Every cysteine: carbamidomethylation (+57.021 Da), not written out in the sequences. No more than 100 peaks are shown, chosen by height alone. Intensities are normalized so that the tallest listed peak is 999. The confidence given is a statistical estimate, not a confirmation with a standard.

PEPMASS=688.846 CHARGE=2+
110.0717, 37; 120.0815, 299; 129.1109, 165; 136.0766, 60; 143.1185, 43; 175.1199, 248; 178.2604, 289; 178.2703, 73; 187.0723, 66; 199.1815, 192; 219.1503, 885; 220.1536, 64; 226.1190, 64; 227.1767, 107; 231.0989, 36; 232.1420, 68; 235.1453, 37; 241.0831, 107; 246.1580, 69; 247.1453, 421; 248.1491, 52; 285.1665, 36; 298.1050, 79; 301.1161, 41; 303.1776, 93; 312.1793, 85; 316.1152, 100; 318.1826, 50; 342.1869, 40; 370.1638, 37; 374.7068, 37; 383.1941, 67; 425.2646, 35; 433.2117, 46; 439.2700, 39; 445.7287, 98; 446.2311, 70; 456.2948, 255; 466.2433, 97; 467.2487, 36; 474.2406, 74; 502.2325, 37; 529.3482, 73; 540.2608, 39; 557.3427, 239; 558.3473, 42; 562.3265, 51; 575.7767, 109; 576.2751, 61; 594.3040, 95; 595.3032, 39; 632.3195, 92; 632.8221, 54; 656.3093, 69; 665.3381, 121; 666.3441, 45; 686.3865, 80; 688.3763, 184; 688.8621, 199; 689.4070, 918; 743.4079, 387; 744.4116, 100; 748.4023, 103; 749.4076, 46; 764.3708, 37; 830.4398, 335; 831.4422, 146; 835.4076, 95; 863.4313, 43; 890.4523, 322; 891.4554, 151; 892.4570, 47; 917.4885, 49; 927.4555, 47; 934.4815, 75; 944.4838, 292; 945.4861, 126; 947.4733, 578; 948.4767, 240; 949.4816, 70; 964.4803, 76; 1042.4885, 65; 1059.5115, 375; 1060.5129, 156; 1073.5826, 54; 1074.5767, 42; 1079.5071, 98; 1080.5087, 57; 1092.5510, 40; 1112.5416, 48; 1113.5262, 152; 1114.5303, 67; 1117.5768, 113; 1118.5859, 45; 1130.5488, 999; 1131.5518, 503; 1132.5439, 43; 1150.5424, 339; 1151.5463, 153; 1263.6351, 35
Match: FVADNSGETPLAR (0.99)
Modified residues: none | Molecular formula: C59H93N17O21 | Share of listed intensity explained: 48% | Cleavages seen: 10 of 12 | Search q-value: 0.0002 | Organism: Rhizobium etli | Observed mass: 1375.677 Da | Stretches of unproven order: F1-V2, P10-L11
Fragment matches: y1 at 175.1199 | y2 at 246.1580 | y4 at 456.2948 | y5 at 557.3427 | y6 at 686.3865 | y7 at 743.4079 | y8 at 830.4398 | y9 at 944.4838 | y10 at 1059.5115 | y11 at 1130.5488 | b2 at 247.1453 | b3 at 318.1826 | b4 at 433.2117 | y4-NH3 at 439.2700 | y9-NH3 at 927.4555 | y10-NH3 at 1042.4885 | y11-H2O at 1112.5416 | b11-H2O at 1113.5262 | a2 at 219.1503 | int. AD at 187.0723 | int. ET at 231.0989 | int. ADN at 301.1161 | Imm-F at 120.0815 | a2 M+1 at 220.1536 | b2 M+1 at 248.1491 | y5 M+1 at 558.3473 | y7 M+1 at 744.4116 | y8 M+1 at 831.4422 | y9 M+1 at 945.4861 | y10 M+1 at 1060.5129 | b11-H2O M+1 at 1114.5303 | y11 M+1 at 1131.5518

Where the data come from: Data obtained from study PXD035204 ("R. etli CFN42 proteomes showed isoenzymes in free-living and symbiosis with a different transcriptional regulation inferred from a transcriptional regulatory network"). The biological source of the sample is Rhizobium etli CFN 42. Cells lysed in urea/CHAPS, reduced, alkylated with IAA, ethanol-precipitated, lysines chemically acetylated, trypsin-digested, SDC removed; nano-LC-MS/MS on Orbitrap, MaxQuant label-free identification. enzyme=trypsin. Run on LTQ, fragmented with HCD.